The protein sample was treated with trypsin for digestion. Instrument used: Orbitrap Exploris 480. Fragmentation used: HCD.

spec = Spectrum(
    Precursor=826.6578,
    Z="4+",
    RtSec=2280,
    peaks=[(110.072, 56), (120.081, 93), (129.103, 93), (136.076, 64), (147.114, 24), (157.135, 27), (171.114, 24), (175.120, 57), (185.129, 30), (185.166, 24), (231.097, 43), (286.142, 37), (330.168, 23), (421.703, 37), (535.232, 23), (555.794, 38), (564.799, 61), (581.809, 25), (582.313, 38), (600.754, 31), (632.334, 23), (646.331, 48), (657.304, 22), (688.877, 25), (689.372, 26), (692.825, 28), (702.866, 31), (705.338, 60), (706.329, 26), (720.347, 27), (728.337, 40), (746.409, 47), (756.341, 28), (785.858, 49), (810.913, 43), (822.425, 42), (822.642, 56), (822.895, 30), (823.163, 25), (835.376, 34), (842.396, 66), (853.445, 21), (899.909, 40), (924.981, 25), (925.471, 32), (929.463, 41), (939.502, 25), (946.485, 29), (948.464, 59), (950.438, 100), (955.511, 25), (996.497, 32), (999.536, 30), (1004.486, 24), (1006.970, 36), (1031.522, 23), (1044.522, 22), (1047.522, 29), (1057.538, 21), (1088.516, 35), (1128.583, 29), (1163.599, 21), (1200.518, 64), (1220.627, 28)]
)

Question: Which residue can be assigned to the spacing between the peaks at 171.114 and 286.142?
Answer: Gap of 115.028 observed, consistent with residue mass 115.027 for aspartate (D).

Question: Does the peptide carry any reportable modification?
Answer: Negative.

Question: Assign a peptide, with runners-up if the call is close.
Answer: LGDIMRENKAYLTDLDAAIGDADHGINMDR
Confidence: 99%

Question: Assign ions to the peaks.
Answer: y1 (175.12) | y4 (535.23) | y6 (705.34) | y7 (842.40) | y7++ (421.70) | y11 (1200.52) | y11++ (600.75) | y12++ (657.30) | y13++ (692.83) | y14++ (728.34) | y15++ (785.86) | y17++ (899.91) | y18++ (950.44) | y19++ (1006.97) | y20++ (1088.52) | b2 (171.11) | b3 (286.14) | b8 (929.46) | b9 (1057.54) | b10 (1128.58) | b10++ (564.80) | b11++ (646.33) | b12++ (702.87) | b14++ (810.91) | b16++ (924.98) | b10-H2O++ (555.79) | internal AI-CO (157.14) | internal AI (185.13) | internal LTD (330.17) | immonium H (110.07) | immonium Y (136.08)

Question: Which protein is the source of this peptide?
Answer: DAK2 domain protein (DVU_0980, Q72DE9, Nitratidesulfovibrio vulgaris), residues 15 to 44.

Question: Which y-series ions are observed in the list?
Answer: y1, y4, y6, y7, y11, y12, y13, y14, y15, y17, y18, y19 and y20.

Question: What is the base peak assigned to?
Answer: The annotation at m/z 950.438 is y18++, which stands for the last 18 residues (TDLDAAIGDADHGINMDR), charge 2+.

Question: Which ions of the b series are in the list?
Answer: b2, b3, b8, b9, b10, b11, b12, b14 and b16.